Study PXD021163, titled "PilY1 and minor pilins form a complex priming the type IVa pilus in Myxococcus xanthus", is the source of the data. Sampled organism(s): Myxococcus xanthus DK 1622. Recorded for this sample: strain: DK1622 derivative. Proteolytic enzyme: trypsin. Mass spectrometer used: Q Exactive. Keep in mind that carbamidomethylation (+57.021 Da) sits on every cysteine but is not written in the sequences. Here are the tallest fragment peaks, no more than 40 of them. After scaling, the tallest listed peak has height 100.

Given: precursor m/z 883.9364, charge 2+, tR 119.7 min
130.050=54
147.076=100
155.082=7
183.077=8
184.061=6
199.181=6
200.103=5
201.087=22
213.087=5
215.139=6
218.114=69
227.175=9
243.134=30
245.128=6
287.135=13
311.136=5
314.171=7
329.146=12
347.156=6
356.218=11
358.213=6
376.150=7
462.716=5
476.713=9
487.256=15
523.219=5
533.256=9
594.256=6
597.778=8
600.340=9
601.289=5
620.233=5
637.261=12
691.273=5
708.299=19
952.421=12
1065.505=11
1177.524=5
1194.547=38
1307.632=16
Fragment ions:
y1 147.076
y2 218.114
y3 347.156
b5 594.256
b6 708.299
b8 952.421
b9 1065.505
b10 1194.547
b11 1307.632
y1-17 130.050
y2-18 200.103
y2-17 201.087
y3-18 329.146
b6-17 691.273
b10-17 1177.524
internal-LL-28 199.181
internal-PD 213.087
internal-LE-28 215.139
internal-LL 227.175
internal-LE 243.134
internal-PF 245.128
internal-LEA 314.171
internal-LEL 356.218
internal-PFL 358.213
internal-PDY 376.150
internal-PFLE 487.256
internal-PDYF 523.219
internal-PFLEL 600.340
internal-PDYFN 637.261
Putative IDs:
1. APDYFNPFLELLEAQ	0.99
Theoretical neutral mass: 1765.8563 Da
Precursor error: +1.1 ppm
Intensity explained: 86%
Cleavages seen: 9 of 14
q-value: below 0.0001
Protein's organism: Myxococcus xanthus
Order not fixed by the main ion series: A1-F5, P7-F8